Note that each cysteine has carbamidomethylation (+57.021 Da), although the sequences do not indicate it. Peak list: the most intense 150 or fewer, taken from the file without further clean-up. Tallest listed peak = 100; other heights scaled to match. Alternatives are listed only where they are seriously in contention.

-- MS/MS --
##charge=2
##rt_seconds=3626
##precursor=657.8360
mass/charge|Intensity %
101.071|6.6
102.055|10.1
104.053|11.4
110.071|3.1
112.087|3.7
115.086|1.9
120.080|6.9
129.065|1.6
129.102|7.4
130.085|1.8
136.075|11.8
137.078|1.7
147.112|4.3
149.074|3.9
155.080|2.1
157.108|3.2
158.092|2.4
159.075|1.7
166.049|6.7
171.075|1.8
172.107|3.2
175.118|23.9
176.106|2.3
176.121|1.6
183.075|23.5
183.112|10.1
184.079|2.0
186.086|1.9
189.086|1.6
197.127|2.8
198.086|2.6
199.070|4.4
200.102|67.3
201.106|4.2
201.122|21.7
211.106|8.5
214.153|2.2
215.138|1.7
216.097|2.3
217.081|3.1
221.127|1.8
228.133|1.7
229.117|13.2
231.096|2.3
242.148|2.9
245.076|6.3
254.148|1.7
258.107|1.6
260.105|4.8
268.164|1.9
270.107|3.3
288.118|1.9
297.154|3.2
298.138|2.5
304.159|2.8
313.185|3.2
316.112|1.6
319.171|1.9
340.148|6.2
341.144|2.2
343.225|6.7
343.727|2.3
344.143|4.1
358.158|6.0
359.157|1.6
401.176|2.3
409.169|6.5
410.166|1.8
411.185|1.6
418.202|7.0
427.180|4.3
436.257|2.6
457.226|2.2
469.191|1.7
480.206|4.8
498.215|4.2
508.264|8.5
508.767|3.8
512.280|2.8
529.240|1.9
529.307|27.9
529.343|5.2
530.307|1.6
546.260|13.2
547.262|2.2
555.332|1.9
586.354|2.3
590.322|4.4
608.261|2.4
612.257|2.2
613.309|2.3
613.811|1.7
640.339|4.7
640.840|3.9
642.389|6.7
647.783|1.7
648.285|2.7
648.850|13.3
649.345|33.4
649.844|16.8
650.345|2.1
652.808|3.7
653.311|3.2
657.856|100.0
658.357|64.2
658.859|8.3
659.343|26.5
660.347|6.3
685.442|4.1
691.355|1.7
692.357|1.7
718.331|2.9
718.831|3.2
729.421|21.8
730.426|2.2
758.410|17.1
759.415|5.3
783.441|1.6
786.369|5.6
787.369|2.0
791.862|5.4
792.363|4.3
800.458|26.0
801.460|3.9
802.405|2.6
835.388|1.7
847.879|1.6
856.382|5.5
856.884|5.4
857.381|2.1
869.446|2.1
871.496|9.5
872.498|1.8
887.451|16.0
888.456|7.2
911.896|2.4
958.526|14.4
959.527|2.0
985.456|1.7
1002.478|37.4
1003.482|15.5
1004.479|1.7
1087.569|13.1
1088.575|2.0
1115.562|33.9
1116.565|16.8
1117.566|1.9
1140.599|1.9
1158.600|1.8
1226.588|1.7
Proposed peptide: AQIDEVLQNER
Reliability: very high, 99%
Molecular formula: C54H91N17O21; Theoretical neutral mass: 1313.6575 Da; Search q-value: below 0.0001; From protein: Coiled-coil domain containing 124 (CCDC124, A0A671UEC0); Position in protein: 98-108; Taxon: Sparus aurata
Explained peaks:
101.071,Q immonium
102.055,E immonium
112.087,R-NH3 immonium
157.108,y_1-H2O+
158.092,y_1-NH3+
172.107,a_2+
175.118,y_1+
176.121,y_1+ 13C
183.075,b_2-NH3+
184.079,b_2-NH3+ 13C
200.102,b_2+
201.106,b_2+ 13C
304.159,y_2+
313.185,b_3+
340.148,internal-IDE-H2O
344.143,internal-DEV
358.158,internal-IDE
401.176,y_3-NH3+
411.185,b_4-NH3+
418.202,y_3+
457.226,internal-IDEV
546.260,y_4+
547.262,y_4+ 13C
613.309,y_10-H2O++
613.811,y_10-H2O++ 13C
758.410,y_6+
759.415,y_6+ 13C
869.446,y_7-H2O+
887.451,y_7+
888.456,y_7+ 13C
985.456,y_8-NH3+
1002.478,y_8+
1003.482,y_8+ 13C
1004.479,y_8+ 13C2
1115.562,y_9+
1116.565,y_9+ 13C
1117.566,y_9+ 13C2
1226.588,y_10-NH3+

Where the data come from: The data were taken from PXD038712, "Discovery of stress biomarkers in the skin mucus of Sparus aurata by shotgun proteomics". organism=Sparus aurata. Recorded for this sample: material: skin mucus; treatment: repeated net-handling. enzyme=trypsin. Spectrometer: Q Exactive.